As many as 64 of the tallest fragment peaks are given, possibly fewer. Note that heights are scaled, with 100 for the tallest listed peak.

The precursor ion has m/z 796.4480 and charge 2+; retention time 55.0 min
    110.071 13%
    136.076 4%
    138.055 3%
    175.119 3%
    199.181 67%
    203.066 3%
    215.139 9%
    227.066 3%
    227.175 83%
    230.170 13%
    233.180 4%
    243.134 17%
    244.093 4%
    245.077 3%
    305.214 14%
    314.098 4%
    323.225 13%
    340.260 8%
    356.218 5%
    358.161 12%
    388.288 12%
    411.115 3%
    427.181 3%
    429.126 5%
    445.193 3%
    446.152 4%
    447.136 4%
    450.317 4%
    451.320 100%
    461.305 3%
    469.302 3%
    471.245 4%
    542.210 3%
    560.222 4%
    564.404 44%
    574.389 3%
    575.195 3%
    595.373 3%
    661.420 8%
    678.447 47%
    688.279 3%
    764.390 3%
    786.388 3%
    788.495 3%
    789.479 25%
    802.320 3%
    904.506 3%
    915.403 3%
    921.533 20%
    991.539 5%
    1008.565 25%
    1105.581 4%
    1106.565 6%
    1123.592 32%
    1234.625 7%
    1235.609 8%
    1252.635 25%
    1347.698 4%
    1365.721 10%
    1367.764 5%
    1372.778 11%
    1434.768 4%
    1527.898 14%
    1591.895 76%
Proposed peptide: ILIEDSDQNLK[TMTpro] (99%)
Molecular formula: C63[13C]7H119N15[15N]2O24
Theoretical neutral mass: 1590.8789 Da
Intensity explained: 82%
Bonds covered: 9 of 10
Protein match: AP-3 complex subunit delta-1 (Ap3d1, F7F0K5)
Residues: 310-320
Organism: Rattus norvegicus
Neutral mass: 1590.881 Da
Order taken from the database: none
Fragment annotation:
mz,ion
199.181,a2
203.066,int. DS
215.139,int. IE-CO
227.066,int. ED-H2O
227.175,b2
243.134,int. IE
244.093,int. DQ
245.077,int. ED
305.214,whole tag
340.260,b3
356.218,int. LIE
358.161,int. IED
445.193,int. IEDS
446.152,int. DSDQ
447.136,int. EDSD
451.320,y1
469.302,b4
471.245,int. LIED
564.404,y2
661.420,y3-NH3
678.447,y3
786.388,b7
788.495,y4-H2O
789.479,y4-NH3
904.506,y5-NH3
921.533,y5
991.539,y6-NH3
1008.565,y6
1105.581,y7-H2O
1106.565,y7-NH3
1123.592,y7
1234.625,y8-H2O
1235.609,y8-NH3
1252.635,y8
1347.698,y9-H2O
1365.721,y9
1591.895,parent

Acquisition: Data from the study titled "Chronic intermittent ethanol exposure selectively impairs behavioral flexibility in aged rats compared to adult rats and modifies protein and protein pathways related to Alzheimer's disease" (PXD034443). Origin (species): Rattus norvegicus. Experimental condition: material: hippocampus; time: young adult (8 weeks old at start); tmt mix: ethanol gavage and water gavage rats; fraction: 14. The digestion used trypsin. Acquisition instrument: Q Exactive HF.